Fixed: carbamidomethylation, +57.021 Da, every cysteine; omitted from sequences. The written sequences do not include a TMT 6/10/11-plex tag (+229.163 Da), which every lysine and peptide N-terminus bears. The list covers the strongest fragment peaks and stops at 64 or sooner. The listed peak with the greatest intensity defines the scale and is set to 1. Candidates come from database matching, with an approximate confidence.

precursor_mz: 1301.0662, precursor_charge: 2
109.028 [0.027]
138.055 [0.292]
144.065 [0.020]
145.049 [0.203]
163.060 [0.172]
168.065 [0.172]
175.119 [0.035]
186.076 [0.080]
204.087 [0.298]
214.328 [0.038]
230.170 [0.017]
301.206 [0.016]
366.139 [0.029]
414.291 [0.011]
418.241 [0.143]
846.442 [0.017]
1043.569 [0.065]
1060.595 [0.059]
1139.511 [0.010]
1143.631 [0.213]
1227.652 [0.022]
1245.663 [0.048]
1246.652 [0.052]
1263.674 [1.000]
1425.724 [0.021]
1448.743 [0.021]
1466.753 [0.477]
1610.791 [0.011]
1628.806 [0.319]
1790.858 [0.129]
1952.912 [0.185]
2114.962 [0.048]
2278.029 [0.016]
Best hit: AIN[+1540.5285]DTAAR
Assignment confidence: 0.90
Other contenders: n/a
Formula: C99[13C]4H174N15[15N]O60; Calculated mass: 2600.1161 Da; Intensity explained: 77%; Cleavages seen: 4 of 7; Organism: Homo sapiens
Fragment annotation:
y1	175.119
y4	418.241
b1	301.206
b2	414.291
HexNAc fragment oxonium	138.055
HexNAc fragment oxonium	144.065
HexNAc-2H2O oxonium	168.065
HexNAc-H2O oxonium	186.076
HexNAc oxonium	204.087
HexHexNAc oxonium	366.139
Y0	1060.595
Y1	1263.674
Y2	1466.753
Y3	1628.806
Y4	1790.858
Y5	1952.912
cleaved tag	230.170

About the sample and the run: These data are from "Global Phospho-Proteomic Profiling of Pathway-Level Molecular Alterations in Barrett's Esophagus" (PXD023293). Species sampled: Homo sapiens. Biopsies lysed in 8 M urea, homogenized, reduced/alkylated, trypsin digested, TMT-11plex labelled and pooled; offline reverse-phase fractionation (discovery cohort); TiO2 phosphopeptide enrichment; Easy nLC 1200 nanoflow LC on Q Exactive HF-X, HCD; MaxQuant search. Sample details: material: esophageal biopsy; multiplexed: Barrett's esophagus, paired adjacent normal and non-Barrett's control biopsies. Protease used: trypsin. Instrument = Q Exactive HF-X. Where isotope peaks gave a fragment's charge, it was converted to its singly charged m/z.